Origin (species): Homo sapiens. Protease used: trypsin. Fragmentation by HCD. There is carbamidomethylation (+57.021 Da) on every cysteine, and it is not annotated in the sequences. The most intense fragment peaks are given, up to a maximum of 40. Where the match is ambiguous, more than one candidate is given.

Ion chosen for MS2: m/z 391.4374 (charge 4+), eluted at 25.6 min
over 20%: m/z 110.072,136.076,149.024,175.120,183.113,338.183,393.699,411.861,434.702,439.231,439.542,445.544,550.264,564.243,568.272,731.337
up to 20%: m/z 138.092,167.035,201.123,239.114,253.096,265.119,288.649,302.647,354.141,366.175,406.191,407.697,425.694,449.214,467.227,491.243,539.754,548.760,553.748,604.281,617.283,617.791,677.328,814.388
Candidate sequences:
1. EVTHN(+0.98)IHYETYR (almost certain, 99%)
Modified residues: deamidation on N5
Share of listed intensity explained: 73%
Source protein: Neuronal-specific septin-3 (SEPTIN3, Q9UH03)
Protein positions: 314-325
Peak identities: {"136.076": "Y immonium", "338.183": "y2", "110.072": "H immonium", "445.544": "y10^3", "439.231": "y3", "731.337": "y5", "411.861": "y9^3", "568.272": "y4", "434.702": "y6^2", "175.120": "y1", "564.243": "b5-H2O", "550.264": "y4-H2O", "407.697": "b7-H2O^2", "548.760": "y8^2", "239.114": "internal-TH", "366.175": "y5^2", "677.328": "b6-H2O", "354.141": "internal-THN(+0.98)", "814.388": "b7-H2O", "467.227": "b4", "539.754": "y8-H2O^2", "201.123": "a2", "617.791": "y9^2+i", "253.096": "internal-HN(+0.98)", "553.748": "b9-H2O^2", "617.283": "y9^2", "449.214": "b4-H2O", "425.694": "y6-H2O^2", "491.243": "y7^2", "265.119": "internal-TY"}